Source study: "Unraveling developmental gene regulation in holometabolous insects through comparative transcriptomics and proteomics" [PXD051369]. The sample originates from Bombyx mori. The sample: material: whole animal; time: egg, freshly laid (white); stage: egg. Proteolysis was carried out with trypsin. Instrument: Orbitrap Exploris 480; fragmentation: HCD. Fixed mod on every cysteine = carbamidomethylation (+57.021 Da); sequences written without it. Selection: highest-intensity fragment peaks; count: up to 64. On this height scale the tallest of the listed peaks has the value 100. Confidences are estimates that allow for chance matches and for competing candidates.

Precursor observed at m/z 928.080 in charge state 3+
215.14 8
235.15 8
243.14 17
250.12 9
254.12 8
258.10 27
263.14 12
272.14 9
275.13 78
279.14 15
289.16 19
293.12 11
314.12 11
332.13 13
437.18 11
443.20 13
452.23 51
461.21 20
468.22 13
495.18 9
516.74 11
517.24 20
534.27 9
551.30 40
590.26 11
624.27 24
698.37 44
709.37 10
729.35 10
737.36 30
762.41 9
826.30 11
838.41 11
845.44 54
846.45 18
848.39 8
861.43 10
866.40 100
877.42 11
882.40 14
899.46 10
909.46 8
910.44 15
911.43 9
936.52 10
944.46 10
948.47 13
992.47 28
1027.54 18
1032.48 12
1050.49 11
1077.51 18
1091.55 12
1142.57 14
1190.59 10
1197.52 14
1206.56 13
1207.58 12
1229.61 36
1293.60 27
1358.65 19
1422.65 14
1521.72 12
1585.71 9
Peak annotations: int(LE-CO) 215.14, int(VY-CO) 235.15, int(LE) 243.14, int(VY) 263.14, y2-NH3 272.14, b2 275.13, y2 289.16, int(YE) 293.12, int(PSM(+15.99)) 332.13, b3-H2O 443.20, y3 452.23, b3 461.21, b8-H2O++ 516.74, y4-NH3 534.27, y4 551.30, b9-H2O++ 590.26, b4 624.27, y5 698.37, b5 737.36, a6 838.41, y6 845.44, b6-H2O 848.39, b6 866.40, y20+++ 882.40, y7 992.47, y8-CH4SO 1027.54, b8-H2O 1032.48, b8 1050.49, y8 1091.55, y9-CH4SO 1142.57, b9 1197.52, y9 1206.56, y10-CH4SO 1229.61, y10 1293.60, y11-CH4SO 1358.65, y11 1422.65, y12-CH4SO 1521.72, y12 1585.71
Rank 1: HHWYLEPSM(+15.99)YESDVM(+15.99)FFVYNR [0.99]
Modifications: oxidation on M9 and oxidation on M15
Monoisotopic mass: 2781.1992 Da
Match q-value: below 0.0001
Measured neutral mass: 2781.218 Da
Residues the ladder does not order: P7-S8, N20-R21